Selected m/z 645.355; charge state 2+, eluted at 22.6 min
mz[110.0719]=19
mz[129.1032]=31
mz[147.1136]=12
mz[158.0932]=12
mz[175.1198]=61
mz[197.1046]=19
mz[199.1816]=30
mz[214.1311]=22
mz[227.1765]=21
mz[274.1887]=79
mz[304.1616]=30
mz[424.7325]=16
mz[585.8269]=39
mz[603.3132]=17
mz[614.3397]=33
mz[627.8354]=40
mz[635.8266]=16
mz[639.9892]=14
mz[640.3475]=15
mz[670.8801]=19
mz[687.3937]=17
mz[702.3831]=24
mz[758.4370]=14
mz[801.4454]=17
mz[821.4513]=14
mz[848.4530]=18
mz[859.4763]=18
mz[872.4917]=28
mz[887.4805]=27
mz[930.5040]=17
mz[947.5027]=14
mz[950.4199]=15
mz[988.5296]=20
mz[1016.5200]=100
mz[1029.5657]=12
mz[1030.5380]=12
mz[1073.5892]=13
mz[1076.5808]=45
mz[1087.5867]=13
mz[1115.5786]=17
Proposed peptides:
  GRGFAVVAEEVR - 0.99
Molecular formula: C56H92N18O17
Monoisotopic mass: 1288.6888 Da
Peptide ends: one end was not made by the enzyme
Residues the ladder does not order: G1-R2, G3-F4
Ion assignments: y(1)-NH3 at 158.09, y(1) at 175.12, b(2)-NH3 at 197.10, b(2) at 214.13, y(2) at 274.19, y(5) at 603.31, b(7) at 687.39, y(6) at 702.38, b(8) at 758.44, y(7) at 801.45, y(8) at 872.49, b(9) at 887.48, a(10) at 988.53, b(10) at 1016.52, y(10) at 1076.58, b(11) at 1115.58

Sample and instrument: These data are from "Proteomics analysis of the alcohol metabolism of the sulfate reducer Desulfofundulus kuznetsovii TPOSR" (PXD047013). Sample source (organism): Desulfofundulus sp. TPOSR. Peptides were produced with trypsin as the protease. Measured on Orbitrap Exploris 480 (HCD).